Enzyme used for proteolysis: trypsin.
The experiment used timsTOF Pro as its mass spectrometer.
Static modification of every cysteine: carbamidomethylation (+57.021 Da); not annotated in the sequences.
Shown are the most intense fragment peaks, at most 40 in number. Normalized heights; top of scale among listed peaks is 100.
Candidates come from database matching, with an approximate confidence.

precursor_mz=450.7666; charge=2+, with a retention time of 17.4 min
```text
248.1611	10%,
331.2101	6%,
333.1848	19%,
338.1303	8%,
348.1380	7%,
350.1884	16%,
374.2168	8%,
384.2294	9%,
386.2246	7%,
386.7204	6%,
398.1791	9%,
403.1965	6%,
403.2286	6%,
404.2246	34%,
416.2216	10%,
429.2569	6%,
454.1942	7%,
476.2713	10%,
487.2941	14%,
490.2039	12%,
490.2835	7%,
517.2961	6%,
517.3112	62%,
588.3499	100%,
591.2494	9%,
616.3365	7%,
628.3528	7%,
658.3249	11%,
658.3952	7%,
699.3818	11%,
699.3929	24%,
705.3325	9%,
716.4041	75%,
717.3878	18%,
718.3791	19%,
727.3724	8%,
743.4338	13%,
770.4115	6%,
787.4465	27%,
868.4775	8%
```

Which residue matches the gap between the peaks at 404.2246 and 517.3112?
That is a gap of 113.0866, so it matches leucine or isoleucine (L/I) (residue mass 113.0841).

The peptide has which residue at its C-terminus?
Arginine, R.

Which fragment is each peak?
333.18 is y3, 350.19 is y7-17^2+, 384.23 is b4, 404.22 is y4, 517.31 is y5, 588.35 is y6, 699.38 is y7-17, 716.40 is y7, 770.41 is y8-17, 787.45 is y8

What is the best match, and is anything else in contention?
LAQALASAR
Probability: 99%